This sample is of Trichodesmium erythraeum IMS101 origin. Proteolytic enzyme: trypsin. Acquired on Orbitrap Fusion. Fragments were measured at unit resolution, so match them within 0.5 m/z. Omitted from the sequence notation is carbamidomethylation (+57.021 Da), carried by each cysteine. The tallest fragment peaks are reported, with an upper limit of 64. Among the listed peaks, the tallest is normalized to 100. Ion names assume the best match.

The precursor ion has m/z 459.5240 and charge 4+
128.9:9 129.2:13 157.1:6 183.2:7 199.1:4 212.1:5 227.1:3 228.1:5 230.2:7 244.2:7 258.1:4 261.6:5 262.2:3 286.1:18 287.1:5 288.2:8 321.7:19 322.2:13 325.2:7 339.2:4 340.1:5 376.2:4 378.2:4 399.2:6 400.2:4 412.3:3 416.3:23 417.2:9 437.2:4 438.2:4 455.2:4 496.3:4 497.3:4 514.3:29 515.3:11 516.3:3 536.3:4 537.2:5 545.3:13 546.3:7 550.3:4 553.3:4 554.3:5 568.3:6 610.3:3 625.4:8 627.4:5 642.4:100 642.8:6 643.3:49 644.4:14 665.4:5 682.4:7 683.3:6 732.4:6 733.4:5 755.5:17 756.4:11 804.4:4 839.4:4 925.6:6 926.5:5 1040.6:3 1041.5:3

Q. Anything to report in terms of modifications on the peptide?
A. No, nothing to report.

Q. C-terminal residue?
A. Lysine (K).

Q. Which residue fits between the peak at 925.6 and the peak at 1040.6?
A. Subtraction gives 115.0, which matches the residue mass of aspartate (D) (115.0).

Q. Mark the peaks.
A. 416.3: y3; 545.3: y4; 642.4: y5; 321.7: y5^2; 755.5: y6; 378.2: y6^2; 925.6: y8; 1040.6: y9; 230.2: b3; 455.2: b5; 228.1: b5^2; 568.3: b6; 682.4: b7; 286.1: y2-17; 399.2: y3-17; 212.1: b3-18; 340.1: b4-18; 437.2: b5-18; 438.2: b5-17; 550.3: b6-18; 665.4: b7-17; 129.2: b2 or y1-18; 417.2: y3 13C

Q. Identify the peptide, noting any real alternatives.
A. GATKPINLDGIIPELRK (99%)

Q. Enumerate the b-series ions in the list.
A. b3, b5, b6 and b7.

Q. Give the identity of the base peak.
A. The peak at m/z 642.4 belongs to y5, i.e. the last 5 residues (PELRK), charge 1+.

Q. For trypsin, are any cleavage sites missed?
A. The sequence shows 1: after R16.

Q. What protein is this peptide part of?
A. Uncharacterized protein (Tery_4593, Q10W05), residues 276 to 292.